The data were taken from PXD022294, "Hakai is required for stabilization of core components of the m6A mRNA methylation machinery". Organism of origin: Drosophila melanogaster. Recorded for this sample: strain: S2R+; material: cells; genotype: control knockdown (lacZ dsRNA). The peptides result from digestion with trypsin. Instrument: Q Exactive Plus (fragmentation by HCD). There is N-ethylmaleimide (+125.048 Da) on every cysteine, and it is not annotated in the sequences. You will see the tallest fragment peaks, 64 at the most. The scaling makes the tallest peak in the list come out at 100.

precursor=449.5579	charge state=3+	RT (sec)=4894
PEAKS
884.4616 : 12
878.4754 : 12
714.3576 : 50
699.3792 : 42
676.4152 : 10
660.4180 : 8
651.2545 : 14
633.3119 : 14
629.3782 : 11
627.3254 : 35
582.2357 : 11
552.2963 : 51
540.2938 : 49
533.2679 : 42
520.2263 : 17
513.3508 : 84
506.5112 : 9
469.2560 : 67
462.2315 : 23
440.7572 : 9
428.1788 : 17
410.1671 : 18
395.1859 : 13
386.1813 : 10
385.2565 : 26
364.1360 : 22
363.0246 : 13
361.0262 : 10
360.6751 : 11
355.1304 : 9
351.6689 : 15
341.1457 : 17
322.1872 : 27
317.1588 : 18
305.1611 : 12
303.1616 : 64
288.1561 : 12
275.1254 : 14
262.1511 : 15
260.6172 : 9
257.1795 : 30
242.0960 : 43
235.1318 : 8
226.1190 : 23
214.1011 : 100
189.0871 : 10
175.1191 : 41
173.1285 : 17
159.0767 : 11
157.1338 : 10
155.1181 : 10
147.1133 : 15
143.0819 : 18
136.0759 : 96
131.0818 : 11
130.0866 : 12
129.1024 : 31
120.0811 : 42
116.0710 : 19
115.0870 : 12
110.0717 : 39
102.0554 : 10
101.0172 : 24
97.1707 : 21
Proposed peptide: STHHGLSSAFFR
Estimated confidence: very high, 99%
Calculated mass: 1345.6527 Da
Matched intensity: 32%
Bond coverage: 9 of 11
Species: Drosophila melanogaster
Stretches of unproven order: S1-T2
Fragment annotation:
- 110.07: Imm-H
- 120.08: Imm-F
- 175.12: y1
- 189.09: b2
- 235.13: y3^2+
- 260.62: b5^2+
- 288.16: internal LSS
- 305.16: y2-NH3
- 317.16: b6^2+
- 322.19: y2
- 351.67: b7-H2O^2+
- 360.68: b7^2+
- 395.19: b8-H2O^2+
- 469.26: y3
- 520.23: b5
- 540.29: y4
- 627.33: y5
- 633.31: b6
- 714.36: y6
- 884.46: y8